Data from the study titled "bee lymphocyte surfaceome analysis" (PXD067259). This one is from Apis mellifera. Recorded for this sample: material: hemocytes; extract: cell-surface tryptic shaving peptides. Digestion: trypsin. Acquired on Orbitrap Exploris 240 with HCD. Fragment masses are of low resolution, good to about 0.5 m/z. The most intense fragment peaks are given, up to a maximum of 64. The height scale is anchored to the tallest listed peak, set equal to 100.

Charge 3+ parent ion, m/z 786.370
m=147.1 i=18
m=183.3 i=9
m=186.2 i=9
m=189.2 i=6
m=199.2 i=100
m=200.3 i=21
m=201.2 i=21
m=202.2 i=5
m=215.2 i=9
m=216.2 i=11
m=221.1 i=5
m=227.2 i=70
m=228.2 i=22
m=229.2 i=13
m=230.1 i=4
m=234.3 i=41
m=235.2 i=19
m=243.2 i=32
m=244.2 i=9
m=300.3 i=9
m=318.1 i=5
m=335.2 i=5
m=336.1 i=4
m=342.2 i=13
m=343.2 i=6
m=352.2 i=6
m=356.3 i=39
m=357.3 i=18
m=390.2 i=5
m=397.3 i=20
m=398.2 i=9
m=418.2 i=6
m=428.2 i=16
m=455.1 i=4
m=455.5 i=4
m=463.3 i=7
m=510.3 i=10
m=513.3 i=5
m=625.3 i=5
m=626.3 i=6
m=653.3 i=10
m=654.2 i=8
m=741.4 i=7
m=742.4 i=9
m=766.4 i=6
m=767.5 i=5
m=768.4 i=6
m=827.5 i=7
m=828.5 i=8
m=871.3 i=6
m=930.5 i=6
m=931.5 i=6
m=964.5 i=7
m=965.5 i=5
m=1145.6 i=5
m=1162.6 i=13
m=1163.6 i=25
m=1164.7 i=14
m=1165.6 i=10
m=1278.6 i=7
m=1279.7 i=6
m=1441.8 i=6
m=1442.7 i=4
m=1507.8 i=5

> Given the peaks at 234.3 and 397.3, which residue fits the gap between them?
Gap: 163.0 | Match: tyrosine (Y) | Residue mass: 163.1

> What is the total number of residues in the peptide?
21 residues.

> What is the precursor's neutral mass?
By the relation M = (m/z − 1.00728) × 3, M is 2356.088 Da.

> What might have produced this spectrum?
ILEVYGGGQYDPTHSDDIYSK (almost certain)

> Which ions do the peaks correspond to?
ion	m/z
y1	147.1
a2	199.2
y2-H2O	216.2
b2	227.2
y2	234.3
b3	356.3
y3	397.3
y4	510.3
y5	625.3
y7	827.5
y8	964.5
y8 isotope	965.5
y10-NH3	1145.6
y10	1162.6

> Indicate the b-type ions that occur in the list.
b2 and b3.

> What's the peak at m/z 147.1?
m/z: 147.1 | Ion: y1 | Description: the last residue (K), charge 1+